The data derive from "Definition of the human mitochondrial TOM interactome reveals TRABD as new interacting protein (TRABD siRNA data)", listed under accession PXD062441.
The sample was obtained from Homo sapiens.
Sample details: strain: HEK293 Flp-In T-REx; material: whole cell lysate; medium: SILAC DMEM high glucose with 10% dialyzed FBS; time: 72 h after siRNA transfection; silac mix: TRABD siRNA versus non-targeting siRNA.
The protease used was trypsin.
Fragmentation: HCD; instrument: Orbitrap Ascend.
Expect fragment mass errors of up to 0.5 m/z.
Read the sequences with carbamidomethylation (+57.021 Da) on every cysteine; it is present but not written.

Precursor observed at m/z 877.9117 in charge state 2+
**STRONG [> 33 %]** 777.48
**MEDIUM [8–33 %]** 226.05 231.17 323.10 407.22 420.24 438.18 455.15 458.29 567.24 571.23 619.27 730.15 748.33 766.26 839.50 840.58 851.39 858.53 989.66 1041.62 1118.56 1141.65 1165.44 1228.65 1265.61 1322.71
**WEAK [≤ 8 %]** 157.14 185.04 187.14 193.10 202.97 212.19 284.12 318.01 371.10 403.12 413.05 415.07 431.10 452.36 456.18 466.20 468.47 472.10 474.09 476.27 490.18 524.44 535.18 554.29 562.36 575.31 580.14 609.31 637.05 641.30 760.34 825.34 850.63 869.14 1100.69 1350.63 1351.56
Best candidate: SDDDGFEIVPIEDPAK[+8.0142]
Conf.: 99%
Mods: a heavy SILAC label on K16 | Formula: C70[13C]6H115N15[15N]2O30 | Monoisotopic mass: 1753.8138 Da | Cleavages seen: 11 of 15 | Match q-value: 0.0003 | Protein: pre-rRNA 2'-O-ribose RNA methyltransferase FTSJ3 (FTSJ3, Q8IY81) | Species: Homo sapiens
Fragment annotation: 185.04 is b2-H2O; 202.97 is b2; 226.05 is y2; 318.01 is b3; 323.10 is y3; 415.07 is b4-H2O; 420.24 is y4-H2O; 438.18 is y4; 472.10 is b5-H2O; 490.18 is b5; 567.24 is y5; 609.31 is a6; 619.27 is b6-H2O; 637.05 is b6; 748.33 is b7-H2O; 760.34 is y7-NH3; 766.26 is b7; 777.48 is y7; 858.53 is y8-H2O; 989.66 is y9; 1100.69 is y10-H2O; 1118.56 is y10; 1265.61 is y11; 1322.71 is y12